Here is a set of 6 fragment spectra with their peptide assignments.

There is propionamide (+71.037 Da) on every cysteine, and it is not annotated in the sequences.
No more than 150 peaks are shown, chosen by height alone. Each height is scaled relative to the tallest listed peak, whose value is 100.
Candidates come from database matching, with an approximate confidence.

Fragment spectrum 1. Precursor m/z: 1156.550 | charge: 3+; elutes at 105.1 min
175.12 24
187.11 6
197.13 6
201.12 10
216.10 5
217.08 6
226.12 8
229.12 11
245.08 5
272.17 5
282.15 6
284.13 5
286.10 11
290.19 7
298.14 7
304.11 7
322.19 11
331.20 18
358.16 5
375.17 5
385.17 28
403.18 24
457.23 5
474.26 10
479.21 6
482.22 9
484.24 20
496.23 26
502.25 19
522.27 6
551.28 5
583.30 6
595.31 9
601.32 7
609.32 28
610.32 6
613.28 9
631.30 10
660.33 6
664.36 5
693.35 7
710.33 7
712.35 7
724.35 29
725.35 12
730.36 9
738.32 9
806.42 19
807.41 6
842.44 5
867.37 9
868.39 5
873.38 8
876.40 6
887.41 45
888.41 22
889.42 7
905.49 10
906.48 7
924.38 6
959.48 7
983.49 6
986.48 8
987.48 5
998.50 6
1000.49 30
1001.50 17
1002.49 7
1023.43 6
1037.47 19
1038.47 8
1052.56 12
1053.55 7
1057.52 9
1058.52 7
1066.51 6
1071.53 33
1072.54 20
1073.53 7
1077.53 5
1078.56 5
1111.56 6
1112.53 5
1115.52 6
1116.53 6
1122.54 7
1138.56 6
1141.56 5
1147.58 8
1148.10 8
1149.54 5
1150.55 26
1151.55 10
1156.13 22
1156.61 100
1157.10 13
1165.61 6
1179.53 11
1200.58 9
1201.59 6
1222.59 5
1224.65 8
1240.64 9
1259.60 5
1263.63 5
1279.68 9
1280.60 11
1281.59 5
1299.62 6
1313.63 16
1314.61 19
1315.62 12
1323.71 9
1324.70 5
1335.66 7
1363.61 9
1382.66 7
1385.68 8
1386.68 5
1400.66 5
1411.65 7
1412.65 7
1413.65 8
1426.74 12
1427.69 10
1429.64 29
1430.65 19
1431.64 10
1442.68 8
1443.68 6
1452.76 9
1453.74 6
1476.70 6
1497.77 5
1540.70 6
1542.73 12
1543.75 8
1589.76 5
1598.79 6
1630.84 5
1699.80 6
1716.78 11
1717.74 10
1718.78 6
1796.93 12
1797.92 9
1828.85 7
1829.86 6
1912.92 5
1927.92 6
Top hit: (pyro)-QENHFVEGLLYSLDEAVIM(ox)TGVM(ox)TDEAEPSK (probable)
Modified residues: cyclisation to pyroglutamate on the N-terminus, oxidation on M19 and oxidation on M23
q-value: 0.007
Taxon: Homo sapiens
Measured neutral mass: 3466.628 Da
Peak annotations: y3 at 331.20, y6 at 660.33, b6 at 738.32, b7 at 867.37, y8 at 876.40, b8 at 924.38, y9 at 1023.43, b9 at 1037.47, b9 M+1 at 1038.47, y11-CH4SO at 1115.52, y11-CH4SO M+1 at 1116.53, b10 at 1150.55, y11 at 1179.53, y23-H2O^2+ at 1263.63, y12 at 1280.60, b11 at 1313.63, y13-CH4SO at 1363.61, b12-H2O at 1382.66, b12 at 1400.66, y14-CH4SO at 1476.70, y14 at 1540.70, b16 at 1828.85, b16 M+1 at 1829.86, b17 at 1927.92

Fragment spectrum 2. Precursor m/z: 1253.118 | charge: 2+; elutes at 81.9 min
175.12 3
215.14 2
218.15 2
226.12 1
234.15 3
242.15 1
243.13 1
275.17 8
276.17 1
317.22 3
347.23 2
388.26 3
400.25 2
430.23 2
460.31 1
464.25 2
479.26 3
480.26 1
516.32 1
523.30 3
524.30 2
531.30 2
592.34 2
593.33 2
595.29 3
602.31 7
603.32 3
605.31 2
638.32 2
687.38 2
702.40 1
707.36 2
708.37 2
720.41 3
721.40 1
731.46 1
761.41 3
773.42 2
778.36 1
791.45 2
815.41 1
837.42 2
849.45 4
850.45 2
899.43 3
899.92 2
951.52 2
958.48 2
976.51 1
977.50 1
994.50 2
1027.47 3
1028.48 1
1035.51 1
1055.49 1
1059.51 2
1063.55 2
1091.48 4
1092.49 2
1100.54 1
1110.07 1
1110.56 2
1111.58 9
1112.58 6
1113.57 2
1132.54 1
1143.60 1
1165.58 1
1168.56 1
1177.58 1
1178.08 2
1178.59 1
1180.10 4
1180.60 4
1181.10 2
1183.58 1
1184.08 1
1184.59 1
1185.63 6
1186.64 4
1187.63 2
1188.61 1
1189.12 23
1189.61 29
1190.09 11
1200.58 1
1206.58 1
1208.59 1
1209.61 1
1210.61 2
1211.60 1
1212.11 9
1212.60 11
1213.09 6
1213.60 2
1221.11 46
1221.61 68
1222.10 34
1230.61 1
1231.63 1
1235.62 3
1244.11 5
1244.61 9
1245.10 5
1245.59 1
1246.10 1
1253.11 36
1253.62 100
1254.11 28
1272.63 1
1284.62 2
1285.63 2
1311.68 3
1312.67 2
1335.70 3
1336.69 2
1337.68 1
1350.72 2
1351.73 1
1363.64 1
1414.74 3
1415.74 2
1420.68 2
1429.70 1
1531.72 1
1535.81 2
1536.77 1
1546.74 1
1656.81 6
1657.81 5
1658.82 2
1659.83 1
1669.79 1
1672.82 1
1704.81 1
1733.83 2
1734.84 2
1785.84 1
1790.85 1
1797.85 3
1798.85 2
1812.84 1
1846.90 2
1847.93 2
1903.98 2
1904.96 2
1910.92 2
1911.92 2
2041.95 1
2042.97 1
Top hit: EIEM(ox)ASEERPPAQALEIMM(ox)GLK (probable)
Modified residues: oxidation on M4 and oxidation on M19
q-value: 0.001
Taxon: Homo sapiens
Measured neutral mass: 2504.221 Da
Peak annotations: a2 at 215.14, b2 at 243.13, y3 at 317.22, y4-CH4SO at 400.25, y4 at 464.25, y5-CH4SO at 531.30, y5 at 595.29, y11-NH3^2+ at 602.31, y6 at 708.37, y7-CH4SO at 773.42, b14^2+ at 778.36, y7 at 837.42, b16^2+ at 899.43, y17^2+ at 958.48, b9-CH4SO at 1027.47, b9-CH4SO M+1 at 1028.48, b9 at 1091.48, b9 M+1 at 1092.49, y21^2+ at 1188.61, prec-CH4SO^2+ at 1221.11, prec-CH4SO^2+ M+1 at 1221.61, prec-CH4SO^2+ M+2 at 1222.10, prec-H2O^2+ at 1244.11, prec-NH3^2+ at 1244.61, prec-NH3^2+ M+1 at 1245.10, prec-NH3^2+ M+2 at 1245.59, prec-NH3^2+ M+3 at 1246.10, prec^2+ at 1253.11, y13 at 1414.74, y13 M+1 at 1415.74, b13-CH4SO at 1420.68, b16-CH4SO at 1733.83, b16-CH4SO M+1 at 1734.84, b16 at 1797.85, b16 M+1 at 1798.85, b17 at 1910.92, b17 M+1 at 1911.92, b18 at 2041.95, b18 M+1 at 2042.97

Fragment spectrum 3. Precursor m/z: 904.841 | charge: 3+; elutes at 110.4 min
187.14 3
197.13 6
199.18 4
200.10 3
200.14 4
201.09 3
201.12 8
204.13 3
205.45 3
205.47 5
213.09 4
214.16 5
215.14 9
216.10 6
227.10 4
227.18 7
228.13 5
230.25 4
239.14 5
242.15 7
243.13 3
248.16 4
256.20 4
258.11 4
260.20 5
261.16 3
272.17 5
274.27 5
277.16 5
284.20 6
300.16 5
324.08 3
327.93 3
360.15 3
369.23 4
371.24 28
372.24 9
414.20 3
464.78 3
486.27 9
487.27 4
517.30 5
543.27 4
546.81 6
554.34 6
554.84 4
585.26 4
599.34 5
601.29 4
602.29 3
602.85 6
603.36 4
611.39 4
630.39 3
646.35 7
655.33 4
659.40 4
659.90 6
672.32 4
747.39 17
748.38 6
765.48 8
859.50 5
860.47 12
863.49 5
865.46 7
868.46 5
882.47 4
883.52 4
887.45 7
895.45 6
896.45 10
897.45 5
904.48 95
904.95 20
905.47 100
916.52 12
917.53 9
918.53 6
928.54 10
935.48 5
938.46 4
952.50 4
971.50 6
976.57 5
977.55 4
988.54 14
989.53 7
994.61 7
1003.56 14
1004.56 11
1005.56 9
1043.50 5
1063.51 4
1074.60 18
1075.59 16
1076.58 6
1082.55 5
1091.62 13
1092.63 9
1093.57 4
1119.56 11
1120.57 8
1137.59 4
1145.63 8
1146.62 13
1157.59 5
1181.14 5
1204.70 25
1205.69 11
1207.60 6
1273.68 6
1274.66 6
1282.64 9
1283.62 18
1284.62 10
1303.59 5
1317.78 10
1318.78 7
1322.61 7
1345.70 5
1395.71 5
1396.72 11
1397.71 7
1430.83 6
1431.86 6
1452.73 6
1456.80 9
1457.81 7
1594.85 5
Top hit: KALPELIYYIILYMQITEEQIK (confident)
Modified residues: none
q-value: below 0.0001
Taxon: Homo sapiens
Measured neutral mass: 2711.501 Da
Peak annotations: b4-NH3^2+ at 197.13, b2 at 200.14, y2 at 260.20, b5-H2O^2+ at 261.16, b8^2+ at 464.78, y4 at 517.30, b10^2+ at 602.85, b10^2+ M+1 at 603.36, y5 at 646.35, b11^2+ at 659.40, b11^2+ M+1 at 659.90, y6 at 747.39, b7 at 765.48, y7 at 860.47, b8 at 928.54, y8-NH3 at 971.50, y8 at 988.54, b9-NH3 at 1074.60, b9 at 1091.62, y9 at 1119.56, y9 M+1 at 1120.57, b10 at 1204.70, y10 at 1282.64, b11 at 1317.78, b11 M+1 at 1318.78, y11 at 1395.71

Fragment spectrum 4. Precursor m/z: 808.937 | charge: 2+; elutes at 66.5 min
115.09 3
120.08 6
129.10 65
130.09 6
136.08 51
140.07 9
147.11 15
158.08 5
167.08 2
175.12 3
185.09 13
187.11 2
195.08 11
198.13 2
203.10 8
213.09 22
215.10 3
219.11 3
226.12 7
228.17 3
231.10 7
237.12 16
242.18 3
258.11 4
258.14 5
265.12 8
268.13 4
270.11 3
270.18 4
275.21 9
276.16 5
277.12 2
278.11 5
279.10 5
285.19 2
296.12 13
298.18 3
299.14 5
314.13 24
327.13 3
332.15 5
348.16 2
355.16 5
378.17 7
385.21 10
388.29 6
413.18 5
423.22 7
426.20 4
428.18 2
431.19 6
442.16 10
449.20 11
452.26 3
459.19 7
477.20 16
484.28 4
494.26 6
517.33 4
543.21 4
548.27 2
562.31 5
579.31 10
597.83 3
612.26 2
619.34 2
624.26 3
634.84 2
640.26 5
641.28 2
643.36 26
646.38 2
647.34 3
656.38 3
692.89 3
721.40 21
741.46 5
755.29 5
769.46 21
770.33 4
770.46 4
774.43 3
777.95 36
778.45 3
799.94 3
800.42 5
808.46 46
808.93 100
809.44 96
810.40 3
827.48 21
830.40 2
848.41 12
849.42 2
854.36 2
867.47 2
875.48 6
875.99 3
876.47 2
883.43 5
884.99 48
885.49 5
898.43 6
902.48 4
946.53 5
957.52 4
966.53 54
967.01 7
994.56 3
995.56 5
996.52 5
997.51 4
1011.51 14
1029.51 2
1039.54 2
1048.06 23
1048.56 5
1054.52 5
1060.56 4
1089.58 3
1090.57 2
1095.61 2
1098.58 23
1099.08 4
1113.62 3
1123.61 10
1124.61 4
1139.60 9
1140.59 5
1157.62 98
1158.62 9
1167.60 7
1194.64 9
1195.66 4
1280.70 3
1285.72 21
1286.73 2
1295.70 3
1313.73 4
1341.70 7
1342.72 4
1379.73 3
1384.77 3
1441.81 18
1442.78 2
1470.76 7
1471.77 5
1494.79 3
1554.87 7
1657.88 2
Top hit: IRELGSLPQEAFEK (probable)
Modified residues: none
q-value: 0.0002
Taxon: Homo sapiens
Measured neutral mass: 1615.859 Da
Peak annotations: imm(F) at 120.08, y1-H2O at 129.10, y1-NH3 at 130.09, y1 at 147.11, y2-H2O at 258.14, y2 at 276.16, y3 at 423.22, y4 at 494.26, b10^2+ at 562.31, b11^2+ at 597.83, b6 at 656.38, a7 at 741.46, b7 at 769.46, b7 M+1 at 770.46, prec-H2O^2+ at 799.94, prec-NH3^2+ at 800.42, prec^2+ at 808.93, prec^2+ M+1 at 809.44, y7-H2O at 830.40, y7 at 848.41, b9 at 994.56, a10 at 1095.61, b10 at 1123.61, b10 M+1 at 1124.61, b11 at 1194.64, b12 at 1341.70, b13 at 1470.76, b13 M+1 at 1471.77

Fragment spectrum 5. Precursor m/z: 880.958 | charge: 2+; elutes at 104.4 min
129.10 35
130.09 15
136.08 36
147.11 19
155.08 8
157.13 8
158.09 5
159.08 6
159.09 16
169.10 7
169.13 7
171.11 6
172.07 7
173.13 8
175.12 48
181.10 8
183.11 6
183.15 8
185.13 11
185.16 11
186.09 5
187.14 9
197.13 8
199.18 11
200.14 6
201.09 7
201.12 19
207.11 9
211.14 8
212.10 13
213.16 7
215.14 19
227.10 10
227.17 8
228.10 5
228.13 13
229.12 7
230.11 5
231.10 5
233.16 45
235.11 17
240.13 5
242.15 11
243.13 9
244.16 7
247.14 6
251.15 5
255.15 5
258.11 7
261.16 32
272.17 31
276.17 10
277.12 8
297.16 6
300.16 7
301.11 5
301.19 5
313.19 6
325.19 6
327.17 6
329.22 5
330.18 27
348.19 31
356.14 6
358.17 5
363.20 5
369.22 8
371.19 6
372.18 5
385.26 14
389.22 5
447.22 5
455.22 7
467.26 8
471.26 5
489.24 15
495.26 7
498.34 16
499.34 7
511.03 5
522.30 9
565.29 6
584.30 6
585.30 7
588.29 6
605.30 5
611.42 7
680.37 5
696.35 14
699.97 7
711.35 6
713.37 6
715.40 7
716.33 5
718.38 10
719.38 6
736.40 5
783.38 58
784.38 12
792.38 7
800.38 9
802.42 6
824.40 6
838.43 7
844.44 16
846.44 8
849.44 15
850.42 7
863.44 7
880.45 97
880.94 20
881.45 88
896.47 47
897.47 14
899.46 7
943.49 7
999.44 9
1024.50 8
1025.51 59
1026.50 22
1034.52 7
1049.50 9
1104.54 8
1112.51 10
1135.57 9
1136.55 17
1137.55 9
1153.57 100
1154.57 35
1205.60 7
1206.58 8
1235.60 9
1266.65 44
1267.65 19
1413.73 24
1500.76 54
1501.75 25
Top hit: FISFLQELSCFVTR (confident)
Modified residues: only the fixed ones
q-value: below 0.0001
Taxon: Homo sapiens
Measured neutral mass: 1759.901 Da
Peak annotations: y1-NH3 at 158.09, internal IS-CO at 173.13, y1 at 175.12, internal IS-H2O at 183.11, internal IS at 201.12, internal SF-CO at 207.11, internal EL-CO at 215.14, internal QE-CO at 230.11, a2 at 233.16, internal SF at 235.11, internal LQ at 242.15, internal EL at 243.13, internal FV at 247.14, internal QE at 258.11, b2 at 261.16, y2 at 276.17, b3-H2O at 330.18, b3 at 348.19, internal LQE at 371.19, internal FLQ at 389.22, a4 at 467.26, b4 at 495.26, y4 at 522.30, y5 at 696.35, b6 at 736.40, y6 at 783.38, y6 M+1 at 784.38, y7 at 896.47, y8 at 1025.51, y9-H2O at 1135.57, y9-NH3 at 1136.55, y9-NH3 M+1 at 1137.55, y9 at 1153.57, y9 M+1 at 1154.57, y10 at 1266.65, y10 M+1 at 1267.65, y11 at 1413.73, y12 at 1500.76, y12 M+1 at 1501.75

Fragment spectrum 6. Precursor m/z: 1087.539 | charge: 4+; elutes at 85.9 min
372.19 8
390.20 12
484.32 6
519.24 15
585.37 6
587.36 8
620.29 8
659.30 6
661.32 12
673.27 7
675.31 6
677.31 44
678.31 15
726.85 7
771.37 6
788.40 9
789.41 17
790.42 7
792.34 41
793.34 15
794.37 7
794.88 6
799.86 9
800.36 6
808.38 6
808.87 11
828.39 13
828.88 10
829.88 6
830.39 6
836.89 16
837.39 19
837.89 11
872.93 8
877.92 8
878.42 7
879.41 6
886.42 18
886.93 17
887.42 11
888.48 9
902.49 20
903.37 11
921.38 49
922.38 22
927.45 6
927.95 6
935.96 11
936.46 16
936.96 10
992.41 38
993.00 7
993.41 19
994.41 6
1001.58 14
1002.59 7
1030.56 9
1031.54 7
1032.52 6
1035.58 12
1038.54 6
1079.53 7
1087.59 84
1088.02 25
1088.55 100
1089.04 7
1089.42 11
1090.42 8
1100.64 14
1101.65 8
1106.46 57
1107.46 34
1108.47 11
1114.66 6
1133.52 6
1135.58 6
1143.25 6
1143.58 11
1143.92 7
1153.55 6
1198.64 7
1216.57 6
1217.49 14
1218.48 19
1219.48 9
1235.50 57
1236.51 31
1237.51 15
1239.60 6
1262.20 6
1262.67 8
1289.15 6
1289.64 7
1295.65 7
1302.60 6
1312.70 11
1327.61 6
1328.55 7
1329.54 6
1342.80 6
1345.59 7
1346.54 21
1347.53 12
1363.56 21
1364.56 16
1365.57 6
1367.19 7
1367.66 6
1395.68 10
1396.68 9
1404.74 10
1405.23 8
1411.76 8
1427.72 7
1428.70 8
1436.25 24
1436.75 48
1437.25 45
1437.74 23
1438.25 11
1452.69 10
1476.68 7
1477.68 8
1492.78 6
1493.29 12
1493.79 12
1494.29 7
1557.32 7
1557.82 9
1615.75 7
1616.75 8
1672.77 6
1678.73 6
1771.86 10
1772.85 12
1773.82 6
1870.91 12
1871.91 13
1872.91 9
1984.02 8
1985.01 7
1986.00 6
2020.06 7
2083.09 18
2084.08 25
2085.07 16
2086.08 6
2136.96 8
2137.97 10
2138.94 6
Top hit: ISM(ox)VNNIIHNNEGYGVVLVKPTIFSDLQENAEDGTEENK (confident)
Modified residues: oxidation on M3
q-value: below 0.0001
Taxon: Homo sapiens
Measured neutral mass: 4346.127 Da
Peak annotations: y3-H2O at 372.19, y3 at 390.20, y4 at 519.24, y5 at 620.29, y6-H2O at 659.30, internal PTIFSD at 661.32, y12-H2O^2+ at 673.27, b6 at 675.31, y6 at 677.31, y6 M+1 at 678.31, b13^2+ at 726.85, b7-NH3 at 771.37, b7 at 788.40, y7 at 792.34, y7 M+1 at 793.34, b14-NH3^2+ at 799.86, b14-NH3^2+ M+1 at 800.36, b14^2+ at 808.38, b14^2+ M+1 at 808.87, b15-NH3^2+ at 828.39, b15^2+ at 836.89, b15^2+ M+1 at 837.39, b15^2+ M+2 at 837.89, b16-NH3^2+ at 877.92, b16-NH3^2+ M+1 at 878.42, b16^2+ at 886.42, b16^2+ M+1 at 886.93, y8-H2O at 903.37, y8 at 921.38, y8 M+1 at 922.38, b17-NH3^2+ at 927.45, b17-NH3^2+ M+1 at 927.95, b17^2+ at 935.96, b17^2+ M+1 at 936.46, b17^2+ M+2 at 936.96, y9 at 992.41, y9 M+1 at 993.41, y9 M+2 at 994.41, b9 at 1038.54, y10-NH3 at 1089.42, y10-NH3 M+1 at 1090.42, y10 at 1106.46, y10 M+1 at 1107.46, y10 M+2 at 1108.47, y11-H2O at 1217.49, y11-NH3 at 1218.48, y11-NH3 M+1 at 1219.48, y11 at 1235.50, y11 M+1 at 1236.51, y11 M+2 at 1237.51, y12-NH3 at 1346.54, y12-NH3 M+1 at 1347.53, y12 at 1363.56, y12 M+1 at 1364.56, y12 M+2 at 1365.57, b12 at 1395.68, b12 M+1 at 1396.68, b26-NH3^2+ at 1427.72, b26^2+ at 1436.25, b26^2+ M+1 at 1436.75, b26^2+ M+2 at 1437.25, b26^2+ M+3 at 1437.74, b13 at 1452.69, b27^2+ at 1492.78, b27^2+ M+1 at 1493.29, b27^2+ M+2 at 1493.79, b27^2+ M+3 at 1494.29, b14 at 1615.75, b14 M+1 at 1616.75, b15 at 1672.77, b16 at 1771.86, b16 M+1 at 1772.85, b17 at 1870.91, b17 M+1 at 1871.91, b17 M+2 at 1872.91, b18 at 1984.02, b18 M+1 at 1985.01, b19 at 2083.09, y19 at 2136.96, y19 M+1 at 2137.97

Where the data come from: The sample was obtained from Homo sapiens. Whole cell lysates pulled down with anti-Flag affinity gel; eluates run on SDS-PAGE, Coomassie-stained, all bands excised and in-gel digested; LC-MS/MS on Q Exactive HF; proteins searched against human UniProt at 1% FDR. Proteins were digested with trypsin. For these measurements the instrument was Q Exactive HF and fragmentation was done by HCD.